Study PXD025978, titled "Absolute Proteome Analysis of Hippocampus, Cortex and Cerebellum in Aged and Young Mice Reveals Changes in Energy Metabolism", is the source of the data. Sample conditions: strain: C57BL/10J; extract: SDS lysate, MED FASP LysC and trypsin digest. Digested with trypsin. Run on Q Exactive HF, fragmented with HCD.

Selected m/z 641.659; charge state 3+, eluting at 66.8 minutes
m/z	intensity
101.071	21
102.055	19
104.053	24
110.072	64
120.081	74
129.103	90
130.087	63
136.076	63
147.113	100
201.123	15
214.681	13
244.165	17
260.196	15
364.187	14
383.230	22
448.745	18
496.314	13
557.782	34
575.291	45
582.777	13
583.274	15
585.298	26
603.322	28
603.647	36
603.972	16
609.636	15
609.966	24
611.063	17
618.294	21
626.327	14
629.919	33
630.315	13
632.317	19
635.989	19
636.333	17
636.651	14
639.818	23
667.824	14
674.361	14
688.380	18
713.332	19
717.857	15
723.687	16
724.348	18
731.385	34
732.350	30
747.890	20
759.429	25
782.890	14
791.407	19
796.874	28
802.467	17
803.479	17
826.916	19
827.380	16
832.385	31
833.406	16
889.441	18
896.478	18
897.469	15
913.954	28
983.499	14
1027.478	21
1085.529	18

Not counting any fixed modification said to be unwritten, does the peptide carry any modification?
No, none to report.

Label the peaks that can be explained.
147.113 y1, 260.196 y2, 688.380 y6, 759.429 y7, 896.478 y8, 448.745 y8^2+, 983.499 y9, 713.332 b6, 827.380 b7, 1027.478 b9, 582.777 b10^2+, 618.294 b11^2+, 667.824 b12^2+, 732.350 b13^2+, 796.874 b14^2+, 832.385 b15^2+, 129.103 y1-18, 130.087 y1-17, 635.989 precursor-17^3+, 101.071 immonium Q, 102.055 immonium E, 110.072 immonium H, 583.274 b10^2+ M+1

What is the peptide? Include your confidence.
DERSPQNLSHAVEEALK, probability 99%